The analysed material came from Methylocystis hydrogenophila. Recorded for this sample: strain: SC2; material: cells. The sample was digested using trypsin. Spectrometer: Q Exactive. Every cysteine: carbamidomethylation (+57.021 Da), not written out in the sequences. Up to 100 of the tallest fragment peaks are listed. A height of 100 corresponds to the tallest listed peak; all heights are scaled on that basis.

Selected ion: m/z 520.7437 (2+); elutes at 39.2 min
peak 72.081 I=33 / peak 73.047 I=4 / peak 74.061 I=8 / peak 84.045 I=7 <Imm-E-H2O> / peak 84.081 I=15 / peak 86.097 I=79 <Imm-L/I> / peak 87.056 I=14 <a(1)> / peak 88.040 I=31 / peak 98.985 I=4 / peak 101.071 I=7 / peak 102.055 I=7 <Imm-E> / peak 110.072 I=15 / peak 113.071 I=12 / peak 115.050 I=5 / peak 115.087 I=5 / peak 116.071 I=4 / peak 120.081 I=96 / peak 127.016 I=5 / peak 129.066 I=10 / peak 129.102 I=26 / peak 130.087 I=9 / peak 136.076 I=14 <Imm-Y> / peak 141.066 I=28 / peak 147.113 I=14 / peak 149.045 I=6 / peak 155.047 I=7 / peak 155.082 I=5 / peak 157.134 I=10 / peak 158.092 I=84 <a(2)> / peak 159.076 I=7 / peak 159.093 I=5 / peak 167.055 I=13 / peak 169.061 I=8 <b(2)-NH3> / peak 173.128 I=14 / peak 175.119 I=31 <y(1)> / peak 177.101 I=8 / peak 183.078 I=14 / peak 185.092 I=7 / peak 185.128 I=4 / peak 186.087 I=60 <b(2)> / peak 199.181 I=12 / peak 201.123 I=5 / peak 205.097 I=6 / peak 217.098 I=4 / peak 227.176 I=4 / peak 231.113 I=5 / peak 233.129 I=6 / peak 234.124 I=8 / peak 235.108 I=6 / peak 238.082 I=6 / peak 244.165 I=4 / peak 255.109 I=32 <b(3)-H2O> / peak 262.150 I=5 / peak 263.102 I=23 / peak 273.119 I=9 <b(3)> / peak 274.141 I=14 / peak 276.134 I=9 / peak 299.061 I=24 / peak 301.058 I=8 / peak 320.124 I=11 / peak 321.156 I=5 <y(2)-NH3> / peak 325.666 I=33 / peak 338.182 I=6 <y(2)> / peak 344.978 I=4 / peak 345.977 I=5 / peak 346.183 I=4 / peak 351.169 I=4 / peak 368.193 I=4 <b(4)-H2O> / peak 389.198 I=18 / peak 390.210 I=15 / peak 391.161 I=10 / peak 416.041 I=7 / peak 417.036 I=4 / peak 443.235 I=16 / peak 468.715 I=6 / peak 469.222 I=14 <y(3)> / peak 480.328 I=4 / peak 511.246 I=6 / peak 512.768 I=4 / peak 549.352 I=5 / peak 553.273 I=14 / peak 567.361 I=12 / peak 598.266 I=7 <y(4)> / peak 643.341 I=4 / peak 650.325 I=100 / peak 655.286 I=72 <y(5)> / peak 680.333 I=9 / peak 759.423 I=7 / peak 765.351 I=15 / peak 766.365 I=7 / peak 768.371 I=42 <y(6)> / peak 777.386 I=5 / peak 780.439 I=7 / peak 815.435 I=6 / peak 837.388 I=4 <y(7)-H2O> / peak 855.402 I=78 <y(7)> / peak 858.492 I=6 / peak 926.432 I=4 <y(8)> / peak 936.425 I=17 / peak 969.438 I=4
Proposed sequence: NASLGEMYR, confident
Mods: none
Formula: C43H69N13O15S
Monoisotopic mass: 1039.4757 Da
Mass error: -2.7 ppm
Share of listed intensity explained: 38%
Cleavages seen: 8 of 8
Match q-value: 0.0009
Observed mass: 1039.473 Da
Stretches of unproven order: none
Probable second peptide in the scan: AGFDPYGASR (2+), giving 129.066 = b(2), 262.150 = y(2), 276.134 = b(3), 390.210 = y(4), 391.161 = b(4), 553.273 = y(5), 650.325 = y(6), 765.351 = y(7), 969.438 = y(9)